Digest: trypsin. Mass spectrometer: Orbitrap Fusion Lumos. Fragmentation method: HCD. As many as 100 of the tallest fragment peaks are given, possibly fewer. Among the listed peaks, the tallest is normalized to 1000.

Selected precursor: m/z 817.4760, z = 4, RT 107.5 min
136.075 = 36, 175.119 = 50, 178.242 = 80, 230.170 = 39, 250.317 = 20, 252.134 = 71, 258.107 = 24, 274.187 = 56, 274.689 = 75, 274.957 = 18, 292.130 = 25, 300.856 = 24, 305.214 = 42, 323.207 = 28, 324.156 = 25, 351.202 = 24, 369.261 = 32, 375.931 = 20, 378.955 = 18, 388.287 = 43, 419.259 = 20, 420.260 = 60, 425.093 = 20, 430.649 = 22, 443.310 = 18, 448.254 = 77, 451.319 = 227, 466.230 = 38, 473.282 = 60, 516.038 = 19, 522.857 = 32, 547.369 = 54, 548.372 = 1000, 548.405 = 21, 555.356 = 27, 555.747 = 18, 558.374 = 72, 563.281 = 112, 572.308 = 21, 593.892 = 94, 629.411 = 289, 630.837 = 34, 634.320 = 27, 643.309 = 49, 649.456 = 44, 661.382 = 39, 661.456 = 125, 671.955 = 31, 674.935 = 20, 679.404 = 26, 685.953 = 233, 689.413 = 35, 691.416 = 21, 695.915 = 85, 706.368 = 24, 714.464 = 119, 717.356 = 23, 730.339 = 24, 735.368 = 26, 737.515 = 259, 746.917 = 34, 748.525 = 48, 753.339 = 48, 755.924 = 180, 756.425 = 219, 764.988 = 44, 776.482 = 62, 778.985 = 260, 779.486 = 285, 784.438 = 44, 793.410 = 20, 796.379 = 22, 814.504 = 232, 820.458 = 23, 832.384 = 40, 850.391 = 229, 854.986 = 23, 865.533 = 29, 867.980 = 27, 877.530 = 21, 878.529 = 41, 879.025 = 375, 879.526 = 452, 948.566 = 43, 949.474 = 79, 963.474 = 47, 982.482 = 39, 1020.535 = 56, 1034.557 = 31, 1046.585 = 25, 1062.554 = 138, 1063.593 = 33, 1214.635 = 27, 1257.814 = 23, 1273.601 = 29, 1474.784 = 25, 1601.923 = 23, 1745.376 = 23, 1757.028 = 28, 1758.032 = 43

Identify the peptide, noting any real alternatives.
[TMTpro]-K[TMTpro]PPLAAALGEAEPPGPVDATDLPK[TMTpro]
Reliability: high
Not ruled out: none in contention

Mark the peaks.
451.319 [y1 +K[TMTpro]], 548.372 [y2 +P], 274.689 [y2++], 661.456 [y3 +L], 776.482 [y4 +D], 877.530 [y5 +T], 948.566 [y6 +A], 1063.593 [y7 +D], 755.924 [y12++], 737.515 [b1 +[TMTpro]-K[TMTpro]], 369.261 [b1++], 522.857 [b4++ +PPL], 558.374 [b5++ +A], 593.892 [b6++ +A], 1257.814 [b7 +A], 629.411 [b7++], 685.953 [b8++ +L], 714.464 [b9++ +G], 778.985 [b10++ +E], 814.504 [b11++ +A], 1757.028 [b12 +E], 879.025 [b12++], 746.917 [y12-H2O++], 252.134 [int(PPG)], 258.107 [int(GEA)], 324.156 [int(EPP)], 351.202 [int(PGPV)], 448.254 [int(PPGPV)], 466.230 [int(PGPVD)], 563.281 [int(PPGPVD)], 305.214 [cleaved tag], 756.425 [y12++ isotope], 779.486 [b10++ isotope], 879.526 [b12++ isotope], 1758.032 [b12 isotope]